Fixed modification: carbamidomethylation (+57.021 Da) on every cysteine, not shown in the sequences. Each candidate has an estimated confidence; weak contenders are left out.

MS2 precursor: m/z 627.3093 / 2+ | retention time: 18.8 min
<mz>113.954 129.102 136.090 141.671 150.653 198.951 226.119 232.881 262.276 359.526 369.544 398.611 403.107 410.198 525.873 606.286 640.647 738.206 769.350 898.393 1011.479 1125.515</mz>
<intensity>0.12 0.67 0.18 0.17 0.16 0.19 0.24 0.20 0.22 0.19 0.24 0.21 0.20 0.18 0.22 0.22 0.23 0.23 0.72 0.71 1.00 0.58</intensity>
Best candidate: KNLEYTSENR [near certain, 99%]
Modified residues: none | Precursor error: -0.6 ppm | Backbone bonds with an ion: 5 of 9 | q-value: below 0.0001 | Protein's organism: Flavobacterium johnsoniae | Observed mass: 1252.604 Da
Interpreted peaks:
226.119	b2-NH3
410.198	b7-NH3^2
606.286	y5
769.350	y6
898.393	y7
1011.479	y8
1125.515	y9

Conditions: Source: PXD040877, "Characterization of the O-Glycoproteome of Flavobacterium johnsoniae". Species of origin: Flavobacterium johnsoniae UW101. Conditions of this sample: strain: UW101; extract: SDS-PAGE gel bands, trypsin digest. Cleaved with trypsin. Instrument = Orbitrap Fusion Lumos.